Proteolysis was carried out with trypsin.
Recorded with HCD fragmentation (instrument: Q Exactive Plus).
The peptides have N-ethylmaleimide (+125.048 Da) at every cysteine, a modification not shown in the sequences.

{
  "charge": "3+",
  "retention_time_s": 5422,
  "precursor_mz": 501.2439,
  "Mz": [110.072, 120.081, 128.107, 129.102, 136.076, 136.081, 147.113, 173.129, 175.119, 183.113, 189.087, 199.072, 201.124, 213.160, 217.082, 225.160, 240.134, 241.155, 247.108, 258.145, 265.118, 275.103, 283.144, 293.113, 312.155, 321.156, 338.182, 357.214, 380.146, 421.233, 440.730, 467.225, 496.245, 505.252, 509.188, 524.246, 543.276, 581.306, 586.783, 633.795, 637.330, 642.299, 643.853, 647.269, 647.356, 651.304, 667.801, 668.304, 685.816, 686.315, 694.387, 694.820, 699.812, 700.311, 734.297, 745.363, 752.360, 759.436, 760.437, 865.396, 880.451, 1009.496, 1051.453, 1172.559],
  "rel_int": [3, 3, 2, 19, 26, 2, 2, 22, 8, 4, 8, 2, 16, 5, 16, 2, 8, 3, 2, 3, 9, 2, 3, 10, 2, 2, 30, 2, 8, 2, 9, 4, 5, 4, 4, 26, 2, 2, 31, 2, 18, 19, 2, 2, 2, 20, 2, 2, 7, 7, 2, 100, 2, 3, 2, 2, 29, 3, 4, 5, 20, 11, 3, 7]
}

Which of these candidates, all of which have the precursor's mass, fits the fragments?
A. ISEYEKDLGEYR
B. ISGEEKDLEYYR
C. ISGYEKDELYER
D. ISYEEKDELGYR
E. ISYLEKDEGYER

Which one? A, ISEYEKDLGEYR. The number of matched b and y ions is 16 for A, 6 for B, 6 for C, 12 for D and 6 for E.

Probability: 99%
Peak identities: y11(2+) at 694.820, y9(2+) at 586.783, y2 at 338.182, y6 at 752.360, y4 at 524.246, immonium Y at 136.076, a2 at 173.129, y10(2+) at 651.304, y7 at 880.451, y10-H2O(2+) at 642.299, y5 at 637.330, b2 at 201.124, int SE at 217.082, y8 at 1009.496, int EY at 293.113, int EY-CO at 265.118, y7(2+) at 440.730, int SEY at 380.146, int SE-CO at 189.087, int EK-H2O at 240.134, y1 at 175.119, y11-H2O(2+) iso1 at 686.315, y9 at 1172.559, y11-H2O(2+) at 685.816, y8-H2O(2+) at 496.245, b7 at 865.396, b2-H2O at 183.113, int SEYE at 509.188, y8(2+) at 505.252, y3 at 467.225, int EK at 258.145, b3-H2O at 312.155, y2-NH3 at 321.156, int SE-H2O at 199.072, int EY-H2O at 275.103, int KDL at 357.214